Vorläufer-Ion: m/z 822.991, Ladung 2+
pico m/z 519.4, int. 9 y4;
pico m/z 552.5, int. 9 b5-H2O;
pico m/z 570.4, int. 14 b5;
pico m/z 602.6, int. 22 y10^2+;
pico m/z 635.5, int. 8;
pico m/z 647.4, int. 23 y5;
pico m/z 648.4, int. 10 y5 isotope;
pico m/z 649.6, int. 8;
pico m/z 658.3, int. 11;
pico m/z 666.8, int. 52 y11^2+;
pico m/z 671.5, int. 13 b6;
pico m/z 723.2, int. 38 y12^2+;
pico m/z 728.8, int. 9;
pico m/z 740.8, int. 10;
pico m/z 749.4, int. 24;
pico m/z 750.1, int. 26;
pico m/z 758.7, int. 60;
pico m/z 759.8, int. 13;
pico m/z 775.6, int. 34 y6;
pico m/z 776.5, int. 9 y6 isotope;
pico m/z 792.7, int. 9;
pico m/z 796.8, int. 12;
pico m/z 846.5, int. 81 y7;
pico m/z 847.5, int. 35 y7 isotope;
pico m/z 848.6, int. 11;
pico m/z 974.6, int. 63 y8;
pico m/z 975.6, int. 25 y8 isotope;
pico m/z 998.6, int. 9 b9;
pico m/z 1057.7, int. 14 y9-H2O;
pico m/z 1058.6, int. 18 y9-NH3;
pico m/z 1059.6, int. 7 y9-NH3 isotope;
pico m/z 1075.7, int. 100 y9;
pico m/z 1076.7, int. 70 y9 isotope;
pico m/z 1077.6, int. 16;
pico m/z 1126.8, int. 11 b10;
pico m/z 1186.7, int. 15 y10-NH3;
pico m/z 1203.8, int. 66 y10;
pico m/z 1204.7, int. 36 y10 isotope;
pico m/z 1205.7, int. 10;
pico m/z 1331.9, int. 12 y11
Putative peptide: SLLKKTKAQKQSRE
ID confidence: confident
Chemical formula: C70H129N23O22
Theoretical neutral mass: 1643.9683 Da
Matched intensity: 78%
Bonds covered: 9 of 13
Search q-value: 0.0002
Precursor neutral mass: 1643.967 Da
Residues the ladder does not order: S1-L2, Q11-E14

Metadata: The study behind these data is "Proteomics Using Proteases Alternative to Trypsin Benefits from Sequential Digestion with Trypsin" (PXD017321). The sample originates from Schizosaccharomyces pombe OY26. Instrument = LTQ Orbitrap Elite; fragmentation = CID. Expect fragment mass errors of up to 0.5 m/z.